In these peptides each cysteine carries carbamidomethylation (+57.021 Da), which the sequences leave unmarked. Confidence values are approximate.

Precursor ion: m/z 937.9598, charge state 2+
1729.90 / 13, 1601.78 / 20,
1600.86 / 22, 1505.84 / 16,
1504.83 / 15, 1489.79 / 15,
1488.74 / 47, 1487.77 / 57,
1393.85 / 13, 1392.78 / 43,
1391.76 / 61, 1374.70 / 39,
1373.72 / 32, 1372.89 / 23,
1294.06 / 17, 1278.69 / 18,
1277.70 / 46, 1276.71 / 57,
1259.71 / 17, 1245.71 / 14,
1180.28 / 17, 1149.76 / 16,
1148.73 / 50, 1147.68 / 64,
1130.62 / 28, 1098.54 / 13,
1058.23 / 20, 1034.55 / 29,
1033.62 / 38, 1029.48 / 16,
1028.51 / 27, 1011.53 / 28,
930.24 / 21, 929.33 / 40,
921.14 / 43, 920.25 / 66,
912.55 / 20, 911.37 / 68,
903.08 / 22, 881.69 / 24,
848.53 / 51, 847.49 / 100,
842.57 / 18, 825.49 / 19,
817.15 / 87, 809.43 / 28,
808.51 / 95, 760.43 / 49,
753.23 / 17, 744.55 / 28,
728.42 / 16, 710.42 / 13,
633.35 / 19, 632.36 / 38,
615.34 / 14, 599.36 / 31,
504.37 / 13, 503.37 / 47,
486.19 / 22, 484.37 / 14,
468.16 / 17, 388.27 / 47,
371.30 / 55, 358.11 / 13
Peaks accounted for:
388.27: y3 +LQK
503.37: y4 +D
632.36: y5 +E
760.43: y6 +K
847.49: y7 +S
1033.62: y8 +W
1147.68: y9 +N
1276.71: y10 +E
1391.76: y11 +D
1504.83: y12 +I
753.23: y12 2+
817.15: y13 2+ +Q
881.69: y14 2+ +E
371.30: b3 +LEQ
484.37: b4 +I
599.36: b5 +D
728.42: b6 +E
842.57: b7 +N
1028.51: b8 +W
1487.77: b12
1600.86: b13 +L
615.34: y5-NH3
1130.62: y9-NH3
1259.71: y10-NH3
710.42: b6-H2O
825.49: b7-NH3
1011.53: b8-NH3
1098.54: b9-NH3
929.33: parent-H2O 2+
504.37: y4 isotope
633.35: y5 isotope
848.53: y7 isotope
1029.48: b8 isotope
1034.55: y8 isotope
1148.73: y9 isotope
1277.70: y10 isotope
1392.78: y11 isotope
1488.74: b12 isotope
1505.84: y12 isotope
1601.78: b13 isotope
Proposed peptide: LEQIDENWSKEDLQK - 0.99
Modified residues: none; Formula: C81H127N21O30; Calculated monoisotopic mass: 1873.9058 Da; Source protein: SWI/SNF complex subunit SWI3 (SWI3, P32591); Position in protein: 520-534; Neutral mass: 1873.905 Da; Termini: one end was not made by the enzyme; Residues the ladder does not order: Q14-K15

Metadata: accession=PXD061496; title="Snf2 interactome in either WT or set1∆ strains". Sample organism: Saccharomyces cerevisiae. Digestion protease: trypsin. Spectrometer: Orbitrap Fusion. Expect fragment mass errors of up to 0.5 m/z.